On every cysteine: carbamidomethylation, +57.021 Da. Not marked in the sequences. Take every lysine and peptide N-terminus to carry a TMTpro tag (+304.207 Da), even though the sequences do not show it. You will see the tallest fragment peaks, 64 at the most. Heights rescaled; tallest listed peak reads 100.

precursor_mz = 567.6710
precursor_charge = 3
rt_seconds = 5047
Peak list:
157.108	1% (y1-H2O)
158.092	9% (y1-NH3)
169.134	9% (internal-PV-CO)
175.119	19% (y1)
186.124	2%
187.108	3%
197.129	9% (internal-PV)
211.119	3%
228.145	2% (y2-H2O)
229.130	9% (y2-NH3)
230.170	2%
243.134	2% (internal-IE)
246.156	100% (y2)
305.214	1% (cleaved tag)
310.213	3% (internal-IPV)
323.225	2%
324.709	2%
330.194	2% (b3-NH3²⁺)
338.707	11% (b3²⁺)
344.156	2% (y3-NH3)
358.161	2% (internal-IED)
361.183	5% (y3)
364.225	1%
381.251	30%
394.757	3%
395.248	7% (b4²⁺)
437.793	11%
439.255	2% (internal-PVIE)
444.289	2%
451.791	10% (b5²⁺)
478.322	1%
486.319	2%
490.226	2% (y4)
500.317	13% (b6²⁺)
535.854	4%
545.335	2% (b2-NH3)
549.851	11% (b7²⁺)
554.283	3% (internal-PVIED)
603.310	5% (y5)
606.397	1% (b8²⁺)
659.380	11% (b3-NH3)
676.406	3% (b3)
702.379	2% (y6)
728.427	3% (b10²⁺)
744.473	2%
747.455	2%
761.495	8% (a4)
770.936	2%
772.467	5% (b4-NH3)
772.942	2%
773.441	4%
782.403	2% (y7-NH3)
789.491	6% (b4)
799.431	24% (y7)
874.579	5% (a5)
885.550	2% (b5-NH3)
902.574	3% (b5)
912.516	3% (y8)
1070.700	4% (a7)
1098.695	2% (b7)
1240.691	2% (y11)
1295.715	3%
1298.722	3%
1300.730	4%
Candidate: RTNIIPVIEDAR (confidence 70%); RTNIIPVLEDAR (confidence 30%)
Leucine and isoleucine cannot be told apart here.

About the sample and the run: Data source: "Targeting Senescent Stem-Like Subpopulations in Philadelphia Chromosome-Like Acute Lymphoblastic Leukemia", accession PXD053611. The biological material was derived from Mus musculus. Conditions of this sample: run type: fraction series; material: leukemia cells from xenograft; health: CRLF2-rearranged Ph-like B-cell acute lymphoblastic leukemia; treatment: ruxolitinib in vivo; extract: TiO2 phosphopeptide enrichment; mixed channels: ruxolitinib 0, 3, 7, 28, 56 days in two xenograft models; fraction: 16. Cleaved with trypsin. The spectra come from Q Exactive HF, and fragmentation was by HCD.